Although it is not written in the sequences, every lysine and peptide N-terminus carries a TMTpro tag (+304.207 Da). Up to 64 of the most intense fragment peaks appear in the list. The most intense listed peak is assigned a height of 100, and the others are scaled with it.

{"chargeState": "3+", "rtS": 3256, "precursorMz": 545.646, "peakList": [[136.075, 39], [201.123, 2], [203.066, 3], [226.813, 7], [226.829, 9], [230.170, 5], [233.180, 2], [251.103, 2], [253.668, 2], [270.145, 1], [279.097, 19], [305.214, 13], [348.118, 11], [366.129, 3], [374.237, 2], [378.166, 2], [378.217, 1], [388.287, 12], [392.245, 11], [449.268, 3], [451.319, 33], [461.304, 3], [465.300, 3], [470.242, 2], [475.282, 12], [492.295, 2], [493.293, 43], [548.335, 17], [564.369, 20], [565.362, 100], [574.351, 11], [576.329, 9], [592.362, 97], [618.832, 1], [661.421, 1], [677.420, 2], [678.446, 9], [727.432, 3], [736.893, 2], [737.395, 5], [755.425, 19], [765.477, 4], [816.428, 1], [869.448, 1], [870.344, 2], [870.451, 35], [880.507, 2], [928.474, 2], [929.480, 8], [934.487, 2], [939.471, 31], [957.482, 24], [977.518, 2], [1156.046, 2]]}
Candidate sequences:
* STVYDSINK (99%)
PTMs: only the fixed ones; Molecular formula: C60[13C]14H121N13[15N]4O23; Calculated mass: 1633.9172 Da; Bond coverage: 8 of 8; Protein's organism: Bdellovibrio bacteriovorus; Neutral mass: 1633.916 Da; Order taken from the database: none
Annotation: y(1) = 451.319 | y(2) = 565.362 | y(3) = 678.446 | y(4) = 765.477 | y(5) = 880.507 | b(1) = 392.245 | b(2) = 493.293 | b(3) = 592.362 | b(4) = 755.425 | b(5) = 870.451 | b(6) = 957.482 | y(2)-17 = 548.335 | y(3)-17 = 661.421 | y(4)-18^2 = 374.237 | b(2)-18 = 475.282 | b(3)-18 = 574.351 | b(6)-18 = 939.471 | a(2) = 465.300 | a(3) = 564.369 | a(4) = 727.432 | int(TV) = 201.123 | int(DS) = 203.066 | int(YD-28) = 251.103 | int(YD) = 279.097 | int(YDS-18) = 348.118 | int(YDS) = 366.129 | int(VYD) = 378.166 | immonium Y = 136.075 | cleaved tag = 305.214

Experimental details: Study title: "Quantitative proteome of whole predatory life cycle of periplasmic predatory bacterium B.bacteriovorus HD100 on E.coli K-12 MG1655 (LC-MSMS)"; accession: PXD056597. The biological source of the sample is Bdellovibrio bacteriovorus HD100. Conditions of this sample: strain: HD100 and K-12 MG1655; material: cell pellet; genotype: wild type; medium: Ca/HEPES buffer. Digestion of the proteins employed trypsin. The mass spectrometer used for acquisition was Orbitrap Fusion Lumos.